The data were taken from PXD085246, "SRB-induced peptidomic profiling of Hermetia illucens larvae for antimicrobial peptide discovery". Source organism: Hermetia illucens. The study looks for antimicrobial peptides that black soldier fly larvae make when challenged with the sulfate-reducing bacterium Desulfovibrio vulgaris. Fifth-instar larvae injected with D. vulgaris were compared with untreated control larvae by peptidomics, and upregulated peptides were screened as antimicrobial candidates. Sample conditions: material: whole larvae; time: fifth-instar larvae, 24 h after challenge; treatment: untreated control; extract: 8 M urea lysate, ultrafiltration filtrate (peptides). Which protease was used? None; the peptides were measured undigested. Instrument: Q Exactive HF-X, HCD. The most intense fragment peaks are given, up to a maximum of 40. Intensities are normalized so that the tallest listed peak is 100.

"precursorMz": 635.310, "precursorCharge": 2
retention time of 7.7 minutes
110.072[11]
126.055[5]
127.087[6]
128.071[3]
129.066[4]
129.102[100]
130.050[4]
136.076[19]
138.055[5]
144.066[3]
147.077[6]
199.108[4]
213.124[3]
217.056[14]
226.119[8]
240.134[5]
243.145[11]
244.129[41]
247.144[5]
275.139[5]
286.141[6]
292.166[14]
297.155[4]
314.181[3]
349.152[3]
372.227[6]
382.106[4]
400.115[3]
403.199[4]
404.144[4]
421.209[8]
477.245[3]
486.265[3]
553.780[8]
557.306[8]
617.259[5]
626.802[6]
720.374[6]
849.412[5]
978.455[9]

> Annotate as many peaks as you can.
y1: 147.08
y2: 244.13
y3: 372.23
y4: 486.27
y5: 557.31
y6: 720.37
y7: 849.41
y8: 978.46
y9++: 553.78
b2: 292.17
b3: 421.21
y1-H2O: 129.07
y1-NH3: 130.05
y2-H2O: 226.12
b2-NH3: 275.14
b3-H2O: 403.20
p-NH3++: 626.80
internal NK: 243.15
internal ANK: 314.18
internal YAN: 349.15
internal YANK: 477.25
immonium Y: 136.08

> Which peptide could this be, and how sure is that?
YKEEYANKPQ (almost certain, 99%)